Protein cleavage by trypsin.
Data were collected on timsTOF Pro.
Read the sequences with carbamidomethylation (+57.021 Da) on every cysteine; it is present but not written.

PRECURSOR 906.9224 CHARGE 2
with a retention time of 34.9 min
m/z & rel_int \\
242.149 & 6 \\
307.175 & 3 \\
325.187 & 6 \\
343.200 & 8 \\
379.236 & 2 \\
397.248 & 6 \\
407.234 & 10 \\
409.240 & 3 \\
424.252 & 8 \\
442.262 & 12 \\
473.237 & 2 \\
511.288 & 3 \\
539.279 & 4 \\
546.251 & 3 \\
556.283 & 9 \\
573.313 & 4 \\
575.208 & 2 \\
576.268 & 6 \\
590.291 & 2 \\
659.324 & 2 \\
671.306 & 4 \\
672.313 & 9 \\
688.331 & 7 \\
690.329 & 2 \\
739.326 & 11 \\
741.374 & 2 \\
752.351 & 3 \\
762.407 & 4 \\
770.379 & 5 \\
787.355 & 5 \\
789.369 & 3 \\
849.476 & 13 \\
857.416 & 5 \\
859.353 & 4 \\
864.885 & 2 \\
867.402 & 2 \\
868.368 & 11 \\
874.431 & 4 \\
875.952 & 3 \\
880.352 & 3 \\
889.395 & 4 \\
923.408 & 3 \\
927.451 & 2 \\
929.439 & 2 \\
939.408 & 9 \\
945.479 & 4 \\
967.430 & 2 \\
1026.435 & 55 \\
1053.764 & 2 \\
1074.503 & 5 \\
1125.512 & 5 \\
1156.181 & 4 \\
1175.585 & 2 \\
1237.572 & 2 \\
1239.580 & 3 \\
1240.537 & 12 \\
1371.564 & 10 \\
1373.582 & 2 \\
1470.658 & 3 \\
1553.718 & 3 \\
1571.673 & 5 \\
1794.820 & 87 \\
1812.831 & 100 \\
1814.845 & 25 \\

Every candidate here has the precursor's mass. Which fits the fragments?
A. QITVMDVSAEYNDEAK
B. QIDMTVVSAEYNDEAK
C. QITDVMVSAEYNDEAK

It's A: QITVMDVSAEYNDEAK.

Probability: 0.99
Fragment annotation: [(242.15, "b2"), (325.19, "b3-18"), (343.20, "b3"), (424.25, "b4-18"), (442.26, "b4"), (556.28, "b5-17"), (573.31, "b5"), (576.27, "y5"), (671.31, "b6-17"), (688.33, "b6"), (739.33, "y6"), (770.38, "b7-17"), (857.42, "b8-17"), (868.37, "y7"), (874.43, "b8"), (927.45, "b9-18"), (939.41, "y8"), (945.48, "b9"), (1026.44, "y9"), (1074.50, "b10"), (1125.51, "y10"), (1237.57, "b11"), (1240.54, "y11"), (1371.56, "y12"), (1470.66, "y13"), (1571.67, "y14"), (1812.83, "prec")]